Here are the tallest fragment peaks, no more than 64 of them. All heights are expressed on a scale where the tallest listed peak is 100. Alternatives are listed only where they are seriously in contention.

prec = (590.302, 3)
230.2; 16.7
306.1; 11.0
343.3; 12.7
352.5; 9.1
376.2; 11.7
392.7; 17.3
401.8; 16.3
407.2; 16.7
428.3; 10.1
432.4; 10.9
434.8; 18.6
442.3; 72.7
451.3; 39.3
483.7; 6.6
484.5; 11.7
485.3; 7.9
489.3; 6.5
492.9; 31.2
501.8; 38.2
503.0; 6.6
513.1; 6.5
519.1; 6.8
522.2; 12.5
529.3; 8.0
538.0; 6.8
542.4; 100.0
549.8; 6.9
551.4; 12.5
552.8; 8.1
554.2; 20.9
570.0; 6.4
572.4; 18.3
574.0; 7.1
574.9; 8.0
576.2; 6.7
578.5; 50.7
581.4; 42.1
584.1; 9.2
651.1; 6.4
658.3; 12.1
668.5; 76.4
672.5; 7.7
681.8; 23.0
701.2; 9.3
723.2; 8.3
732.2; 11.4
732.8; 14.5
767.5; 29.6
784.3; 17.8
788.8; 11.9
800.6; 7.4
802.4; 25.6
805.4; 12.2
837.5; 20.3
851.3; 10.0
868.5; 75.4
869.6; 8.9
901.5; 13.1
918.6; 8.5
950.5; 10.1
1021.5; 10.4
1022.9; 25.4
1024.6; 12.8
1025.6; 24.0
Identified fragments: 306.1 [y2 +MR] | 407.2 [y3 +T] | 554.2 [y4 +F] | 668.5 [y5 +N] | 767.5 [y6 +V] | 868.5 [y7 +T] | 434.8 [y7++] | 484.5 [y8++ +V] | 432.4 [b2 +(+229.16)-AM] | 529.3 [b3 +P] | 701.2 [b5 +GD] | 802.4 [b6 +T] | 901.5 [b7 +V] | 451.3 [b7++] | 501.8 [b8++ +T] | 551.4 [b9++ +V] | 681.8 [b11++ +NF] | 732.8 [b12++ +T] | 784.3 [b6-H2O] | 442.3 [b7-H2O++] | 492.9 [b8-H2O++] | 542.4 [b9-H2O++] | 869.6 [y7 isotope]
Candidates, best first:
#1 (+229.16)-AMPGDTVTVNFTMR (prob. 0.99)
Modified residues: a TMT 6/10/11-plex tag on the N-terminus | Molecular formula: C73[13C]4H126N19[15N]O23S2 | Explained intensity: 57% | Cleavages seen: 10 of 13 | Source protein: Protein kinase domain-containing protein (PAPYR_9454, A0ABQ8U8A8) | Location: 677-690 | Measured neutral mass: 1767.884 Da

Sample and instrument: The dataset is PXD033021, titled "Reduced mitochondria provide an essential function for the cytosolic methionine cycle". The sample was prepared from Paratrimastix pyriformis. Recorded for this sample: material: cells; tmt channels: differential centrifugation subcellular fractions (LOPIT). Proteolytic enzyme: trypsin. Instrument and fragmentation method: Orbitrap Fusion, CID. Low-resolution MS/MS; allow 0.5 m/z on fragment masses.